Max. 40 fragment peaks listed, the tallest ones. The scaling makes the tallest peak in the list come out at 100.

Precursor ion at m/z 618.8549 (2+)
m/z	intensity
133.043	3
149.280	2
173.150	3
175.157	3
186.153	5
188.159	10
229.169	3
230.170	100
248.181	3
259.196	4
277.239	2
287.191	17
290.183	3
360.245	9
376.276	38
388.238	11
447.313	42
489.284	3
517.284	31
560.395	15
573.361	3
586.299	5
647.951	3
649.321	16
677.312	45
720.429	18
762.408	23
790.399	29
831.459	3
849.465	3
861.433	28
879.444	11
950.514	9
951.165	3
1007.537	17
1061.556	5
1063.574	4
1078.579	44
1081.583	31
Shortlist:
1. [+229.1629]-GTEC[+57.0215]IAK[+229.1629], 99%
Elemental formula: C47[13C]8H95N11[15N]2O16S; Explained intensity: 70%; Bond coverage: 6 of 6; Taxon: Homo sapiens; Termini: one end was not made by the enzyme
Fragment ions: y1 (376.28), y2 (447.31), y3 (560.40), y4 (720.43), y5 (849.47), y6 (950.51), b1 (287.19), b2 (388.24), b3 (517.28), b4 (677.31), b5 (790.40), b6 (861.43), y5-H2O (831.46), a1 (259.20), a2 (360.25), a3 (489.28), a4 (649.32), C(cam) immonium (133.04), whole tag (230.17)

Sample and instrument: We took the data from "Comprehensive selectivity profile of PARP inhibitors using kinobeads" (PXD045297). Organism of origin: Homo sapiens. For digestion, trypsin was used.